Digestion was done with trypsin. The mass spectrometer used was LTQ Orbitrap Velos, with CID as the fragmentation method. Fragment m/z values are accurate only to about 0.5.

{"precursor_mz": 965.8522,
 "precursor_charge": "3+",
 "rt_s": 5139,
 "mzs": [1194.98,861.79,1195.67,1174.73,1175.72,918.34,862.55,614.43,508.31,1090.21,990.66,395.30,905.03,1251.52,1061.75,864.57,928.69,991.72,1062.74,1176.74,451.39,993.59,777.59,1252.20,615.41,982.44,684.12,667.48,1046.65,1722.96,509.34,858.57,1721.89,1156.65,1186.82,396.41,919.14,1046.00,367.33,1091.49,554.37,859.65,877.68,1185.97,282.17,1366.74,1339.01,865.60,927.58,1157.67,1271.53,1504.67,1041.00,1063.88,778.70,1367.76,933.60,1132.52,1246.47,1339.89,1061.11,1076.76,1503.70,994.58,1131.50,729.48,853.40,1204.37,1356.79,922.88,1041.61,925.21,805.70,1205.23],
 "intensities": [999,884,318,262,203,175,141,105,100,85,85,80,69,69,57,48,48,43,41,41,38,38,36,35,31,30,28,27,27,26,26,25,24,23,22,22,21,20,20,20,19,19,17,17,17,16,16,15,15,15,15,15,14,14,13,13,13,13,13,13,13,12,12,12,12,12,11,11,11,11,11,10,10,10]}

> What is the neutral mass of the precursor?
2894.535 Da, obtained as 3 × (m/z − 1.00728).

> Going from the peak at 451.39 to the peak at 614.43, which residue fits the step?
The spacing of 163.04 matches tyrosine (Y), whose residue mass is 163.06.

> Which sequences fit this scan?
{"(ac)-AAPLLPLSQQIPSGNPLYESYYK(itraq8)": "confident"}

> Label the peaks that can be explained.
- 451.39: y1
- 614.43: y2
- 864.57: y4
- 993.59: y5
- 1156.65: y6
- 684.12: y8++
- 1721.89: y12
- 918.34: y13++
- 1194.98: y18++
- 1251.52: y19++
- 395.30: b4
- 508.31: b5
- 1061.75: b10
- 1174.73: b11
- 861.79: y12++ or b17-H2O++
- 396.41: b4 iso1
- 509.34: b5 iso1
- 615.41: y2 iso1
- 865.60: y4 iso1
- 994.58: y5 iso1
- 1062.74: b10 iso1
- 1175.72: b11 iso1

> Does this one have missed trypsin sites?
Missed cleavages: none.

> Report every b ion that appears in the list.
b4, b5, b10 and b11.